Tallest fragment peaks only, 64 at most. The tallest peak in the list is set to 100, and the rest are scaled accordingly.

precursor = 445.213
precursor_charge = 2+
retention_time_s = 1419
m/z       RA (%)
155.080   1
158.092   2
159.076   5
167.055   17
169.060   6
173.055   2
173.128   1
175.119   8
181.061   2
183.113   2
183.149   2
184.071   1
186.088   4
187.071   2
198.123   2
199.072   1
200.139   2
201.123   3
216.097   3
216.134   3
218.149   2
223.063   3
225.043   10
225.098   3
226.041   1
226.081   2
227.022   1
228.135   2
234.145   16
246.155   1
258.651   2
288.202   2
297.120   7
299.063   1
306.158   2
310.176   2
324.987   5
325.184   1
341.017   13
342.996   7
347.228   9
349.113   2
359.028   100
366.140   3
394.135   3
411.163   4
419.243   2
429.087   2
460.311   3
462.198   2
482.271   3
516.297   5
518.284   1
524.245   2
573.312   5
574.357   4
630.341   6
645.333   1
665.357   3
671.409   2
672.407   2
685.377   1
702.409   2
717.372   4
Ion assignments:
  158.09 y(1)-17
  173.06 b(2)
  175.12 y(1)
  258.65 y(4)^2
  306.16 y(2)
  419.24 y(3)
  516.30 y(4)
  573.31 y(5)
  630.34 y(6)
  717.37 y(7)
Candidates:
- GDSGGPLMR (0.90)
PTMs: none; Formula: C35H60N12O13S; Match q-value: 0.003; Measured neutral mass: 888.411 Da; Residues the ladder does not order: G1-D2

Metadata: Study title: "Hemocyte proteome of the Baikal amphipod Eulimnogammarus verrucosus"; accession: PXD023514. Experimental condition: organism: Eulimnogammarus verrucosus; material: hemocytes. Proteins were cut into peptides with trypsin. The experiment used Q Exactive as its mass spectrometer.